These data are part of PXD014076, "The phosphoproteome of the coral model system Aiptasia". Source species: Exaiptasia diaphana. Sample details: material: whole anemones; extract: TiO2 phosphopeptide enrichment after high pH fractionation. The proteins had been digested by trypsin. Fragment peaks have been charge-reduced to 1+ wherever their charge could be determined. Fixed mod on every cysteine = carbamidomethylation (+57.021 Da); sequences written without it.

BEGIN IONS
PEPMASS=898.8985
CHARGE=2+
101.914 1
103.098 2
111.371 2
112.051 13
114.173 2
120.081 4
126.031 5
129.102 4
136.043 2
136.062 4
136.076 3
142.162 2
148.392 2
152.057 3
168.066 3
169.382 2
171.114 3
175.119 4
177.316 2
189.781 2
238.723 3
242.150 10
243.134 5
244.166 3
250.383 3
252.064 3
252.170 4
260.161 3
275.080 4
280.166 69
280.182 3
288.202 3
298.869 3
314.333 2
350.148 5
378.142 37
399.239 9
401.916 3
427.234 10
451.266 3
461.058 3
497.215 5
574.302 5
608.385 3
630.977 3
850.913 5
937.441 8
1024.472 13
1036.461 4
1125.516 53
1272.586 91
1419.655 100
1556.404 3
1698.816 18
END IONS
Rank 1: S[+79.9663]PLFFTSNENEYLR, probability 0.99
PTMs: phosphorylation on S1
Formula: C78H114N19O28P
Precursor error: +0.3 ppm
Backbone bonds with an ion: 8 of 13
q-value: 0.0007
Protein's organism: Exaiptasia diaphana
Residues the ladder does not order: S1-L3, N8-E11
Ions assigned: 120.081 -> imm. F; 136.076 -> imm. Y; 175.119 -> y(1); 280.166 -> b(3)-H3PO4; 288.202 -> y(2); 350.148 -> a(3); 378.142 -> b(3); 427.234 -> b(4)-H3PO4; 451.266 -> y(3); 574.302 -> b(5)-H3PO4; 937.441 -> y(7); 1024.472 -> y(8); 1125.516 -> y(9); 1272.586 -> y(10); 1419.655 -> y(11)